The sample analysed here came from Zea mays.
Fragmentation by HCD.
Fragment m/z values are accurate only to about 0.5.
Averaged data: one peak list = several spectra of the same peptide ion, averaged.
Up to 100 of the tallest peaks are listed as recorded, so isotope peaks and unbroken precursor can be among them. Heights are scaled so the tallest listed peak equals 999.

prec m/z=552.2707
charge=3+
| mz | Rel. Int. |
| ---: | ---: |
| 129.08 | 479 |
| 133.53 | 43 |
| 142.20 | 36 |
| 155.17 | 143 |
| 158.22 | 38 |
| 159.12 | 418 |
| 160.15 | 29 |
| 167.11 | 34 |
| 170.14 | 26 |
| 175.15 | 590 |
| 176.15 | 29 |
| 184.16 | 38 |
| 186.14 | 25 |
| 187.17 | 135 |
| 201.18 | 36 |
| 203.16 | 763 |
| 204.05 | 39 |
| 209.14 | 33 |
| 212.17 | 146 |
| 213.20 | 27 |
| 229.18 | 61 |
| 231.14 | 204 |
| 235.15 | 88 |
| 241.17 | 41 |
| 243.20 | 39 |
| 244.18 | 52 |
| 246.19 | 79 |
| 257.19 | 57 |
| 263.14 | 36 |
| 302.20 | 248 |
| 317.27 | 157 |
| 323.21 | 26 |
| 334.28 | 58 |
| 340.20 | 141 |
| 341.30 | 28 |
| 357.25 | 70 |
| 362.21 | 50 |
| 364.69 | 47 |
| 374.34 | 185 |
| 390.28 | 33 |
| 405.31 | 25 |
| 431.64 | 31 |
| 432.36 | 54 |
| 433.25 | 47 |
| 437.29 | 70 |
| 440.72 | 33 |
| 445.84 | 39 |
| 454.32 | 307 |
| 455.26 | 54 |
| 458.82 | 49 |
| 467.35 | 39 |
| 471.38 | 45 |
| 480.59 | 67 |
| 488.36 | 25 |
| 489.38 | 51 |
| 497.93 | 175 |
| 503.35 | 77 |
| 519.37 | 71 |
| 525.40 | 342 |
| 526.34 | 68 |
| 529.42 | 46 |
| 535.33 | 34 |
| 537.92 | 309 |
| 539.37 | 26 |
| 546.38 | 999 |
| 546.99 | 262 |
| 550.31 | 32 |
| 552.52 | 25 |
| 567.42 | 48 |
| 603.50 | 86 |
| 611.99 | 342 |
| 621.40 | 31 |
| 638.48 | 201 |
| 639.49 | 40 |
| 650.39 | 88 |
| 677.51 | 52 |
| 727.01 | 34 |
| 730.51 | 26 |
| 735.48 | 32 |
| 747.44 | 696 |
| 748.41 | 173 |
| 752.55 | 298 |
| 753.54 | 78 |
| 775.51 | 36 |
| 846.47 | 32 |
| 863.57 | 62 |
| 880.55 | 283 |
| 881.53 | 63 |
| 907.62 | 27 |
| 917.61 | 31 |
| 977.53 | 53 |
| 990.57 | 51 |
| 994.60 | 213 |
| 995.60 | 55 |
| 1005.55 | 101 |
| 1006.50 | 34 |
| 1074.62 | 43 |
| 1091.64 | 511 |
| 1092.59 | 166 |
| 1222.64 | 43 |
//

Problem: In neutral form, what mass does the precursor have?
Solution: 1653.790 Da, found by subtracting 1.00728 from the m/z and multiplying the difference by 3.

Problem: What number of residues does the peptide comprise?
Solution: 15 residues.

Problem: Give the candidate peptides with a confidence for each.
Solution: AMVMMPNQNLAHAAR
Probability correct: 99%
Other candidates: n/a

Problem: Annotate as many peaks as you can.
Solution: 159.12 y3 2+, 175.15 y1, 203.16 b2, 229.18 y2-NH3, 246.19 y2, 302.20 b3, 317.27 y3, 437.29 y4-NH3, 454.32 y4, 455.26 y4 isotope, 497.93 y9 2+, 525.40 y5, 526.34 y5 isotope, 611.99 y11 2+, 621.40 y6-NH3, 638.48 y6, 639.49 y6 isotope, 677.51 y12 2+, 727.01 y13 2+, 752.55 y7, 753.54 y7 isotope, 775.51 b7, 880.55 y8, 881.53 y8 isotope, 994.60 y9, 995.60 y9 isotope, 1091.64 y10, 1092.59 y10 isotope, 1222.64 y11